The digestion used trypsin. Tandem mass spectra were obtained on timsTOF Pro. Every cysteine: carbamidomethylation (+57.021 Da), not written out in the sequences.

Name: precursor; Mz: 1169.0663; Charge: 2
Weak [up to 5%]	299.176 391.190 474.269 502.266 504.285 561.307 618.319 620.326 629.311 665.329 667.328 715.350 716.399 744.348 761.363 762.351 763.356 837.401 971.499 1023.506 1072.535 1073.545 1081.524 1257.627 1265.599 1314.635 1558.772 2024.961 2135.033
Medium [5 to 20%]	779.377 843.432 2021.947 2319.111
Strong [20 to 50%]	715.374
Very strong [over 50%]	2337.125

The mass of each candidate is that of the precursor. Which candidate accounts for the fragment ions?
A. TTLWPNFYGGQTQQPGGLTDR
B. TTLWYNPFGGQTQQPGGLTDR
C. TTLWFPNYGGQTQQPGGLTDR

Best fit: B

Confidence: confident, 99%
Annotation:
* 391.190 = y3+
* 504.285 = y4+
* 561.307 = y5+
* 618.319 = y6+
* 715.374 = y7+
* 843.432 = y8+
* 971.499 = y9+
* 1072.535 = y10+
* 1257.627 = y12+
* 629.311 = y12++
* 1314.635 = y13+
* 1558.772 = y15+
* 2021.947 = y18+
* 2135.033 = y19+
* 502.266 = b4+
* 665.329 = b5+
* 779.377 = b6+
* 1023.506 = b8+
* 1265.599 = b11+
* 761.363 = b6-H2O+
* 762.351 = b6-NH3+
* 474.269 = a4+
* 2337.125 = precursor+
* 1073.545 = y10+ isotope